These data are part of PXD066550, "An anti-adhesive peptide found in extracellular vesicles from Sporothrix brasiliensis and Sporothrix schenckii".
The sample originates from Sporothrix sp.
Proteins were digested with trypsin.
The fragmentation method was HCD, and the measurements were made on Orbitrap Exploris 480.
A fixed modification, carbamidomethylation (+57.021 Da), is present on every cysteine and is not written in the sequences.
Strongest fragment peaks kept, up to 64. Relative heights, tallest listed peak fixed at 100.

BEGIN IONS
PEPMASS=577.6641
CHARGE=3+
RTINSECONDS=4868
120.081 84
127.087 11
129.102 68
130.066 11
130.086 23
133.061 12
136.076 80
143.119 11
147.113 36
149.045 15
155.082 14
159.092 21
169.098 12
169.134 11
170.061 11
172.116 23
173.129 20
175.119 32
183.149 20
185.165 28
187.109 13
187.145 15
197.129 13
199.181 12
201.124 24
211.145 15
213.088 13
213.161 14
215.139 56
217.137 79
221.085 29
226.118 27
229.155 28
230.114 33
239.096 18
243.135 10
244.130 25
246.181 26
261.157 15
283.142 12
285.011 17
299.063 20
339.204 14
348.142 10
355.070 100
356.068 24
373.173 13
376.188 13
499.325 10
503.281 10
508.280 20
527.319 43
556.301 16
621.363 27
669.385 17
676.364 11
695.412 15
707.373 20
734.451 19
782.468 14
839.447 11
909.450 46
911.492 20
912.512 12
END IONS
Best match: KLDGIPANSTLIFDVK
Match confidence: 0.90
Mods: none
Calculated monoisotopic mass: 1729.9614 Da
Error: +5.2 ppm
Matched intensity: 29%
Cleavages seen: 7 of 15
Order not shown by the fragments: K1-I5, P6-A7, N8-T10, F13-D14
Peak assignments:
mz,ion
147.113,y1
246.181,y2
508.280,y4
621.363,y5
734.451,y6
527.319,b5
695.412,b7
129.102,y1-H2O
130.086,y1-NH3
229.155,y2-NH3
339.204,b3-H2O
499.325,a5
283.142,int(PAN)
376.188,int(IFD)
120.081,Imm-F